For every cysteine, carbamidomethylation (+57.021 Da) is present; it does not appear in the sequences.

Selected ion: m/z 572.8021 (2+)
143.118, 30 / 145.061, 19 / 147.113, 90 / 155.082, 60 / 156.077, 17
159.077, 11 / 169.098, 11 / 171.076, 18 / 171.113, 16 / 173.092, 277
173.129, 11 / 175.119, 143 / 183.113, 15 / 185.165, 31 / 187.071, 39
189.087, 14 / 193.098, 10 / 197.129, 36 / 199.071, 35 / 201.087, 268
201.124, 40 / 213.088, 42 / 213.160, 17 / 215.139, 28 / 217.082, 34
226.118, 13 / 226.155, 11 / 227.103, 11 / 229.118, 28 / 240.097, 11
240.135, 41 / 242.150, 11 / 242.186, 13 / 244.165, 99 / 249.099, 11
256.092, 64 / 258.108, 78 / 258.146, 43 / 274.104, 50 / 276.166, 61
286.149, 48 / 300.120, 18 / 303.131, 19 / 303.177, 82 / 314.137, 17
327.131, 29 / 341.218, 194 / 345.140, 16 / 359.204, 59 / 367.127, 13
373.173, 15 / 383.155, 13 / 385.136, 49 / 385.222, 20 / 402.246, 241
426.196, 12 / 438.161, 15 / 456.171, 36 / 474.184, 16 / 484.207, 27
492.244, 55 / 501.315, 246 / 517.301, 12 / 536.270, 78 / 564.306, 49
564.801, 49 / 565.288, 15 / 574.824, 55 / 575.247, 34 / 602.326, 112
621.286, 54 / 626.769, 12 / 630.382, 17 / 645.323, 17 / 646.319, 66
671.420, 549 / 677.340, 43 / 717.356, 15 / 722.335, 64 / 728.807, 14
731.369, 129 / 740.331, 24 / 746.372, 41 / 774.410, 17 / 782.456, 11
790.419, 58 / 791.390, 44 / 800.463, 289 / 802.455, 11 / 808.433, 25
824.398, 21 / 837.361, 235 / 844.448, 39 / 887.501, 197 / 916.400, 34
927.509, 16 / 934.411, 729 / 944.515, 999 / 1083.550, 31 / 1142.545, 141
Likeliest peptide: AEGSEVAVVQR
Estimated confidence: 99%
Modified residues: none
Elemental formula: C47H81N15O18
Calculated monoisotopic mass: 1143.5884 Da
Mass error: +1.1 ppm
Cleavages seen: 8 of 10
Source protein: Dendrin (DDN, O94850)
Protein's organism: Homo sapiens
Precursor neutral mass: 1143.590 Da
Order taken from the database: A1-E2, V6-A7
Peak identities: 143.12 VA-CO internal; 145.06 GS internal; 159.08 EG-CO internal; 171.11 VA internal; 173.09 a2; 175.12 y1; 187.07 EG internal; 189.09 SE-CO internal; 199.07 SE-H2O internal; 201.09 b2; 201.12 EV-CO internal; 217.08 SE internal; 229.12 EV internal; 240.10 b3-H2O; 256.09 EGS-H2O internal; 258.11 b3; 274.10 EGS internal; 286.15 y2-NH3; 303.18 y2; 327.13 b4-H2O; 345.14 b4; 373.17 GSEV internal; 385.22 y3-NH3; 402.25 y3; 456.17 b5-H2O; 474.18 b5; 501.32 y4; 671.42 y6; 782.46 y7-H2O; 800.46 y7; 887.50 y8; 944.52 y9

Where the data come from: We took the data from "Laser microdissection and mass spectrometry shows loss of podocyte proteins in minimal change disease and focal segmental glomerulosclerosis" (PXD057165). Source organism: Homo sapiens. Observational proteomic study comparing podocyte proteins in laser-microdissected glomeruli from kidney biopsies of adults with minimal change disease and primary focal segmental glomerulosclerosis against membranous nephropathy (proteinuric control) and time-zero kidney transplant biopsies (nonproteinuric control). Each case was processed and analysed separately by label-free LC-MS/MS. Recorded for this sample: material: kidney glomeruli (laser-microdissected, FFPE biopsy); clinical group: membranous nephropathy. Peptides were generated by digestion with trypsin. These spectra were measured on Q Exactive.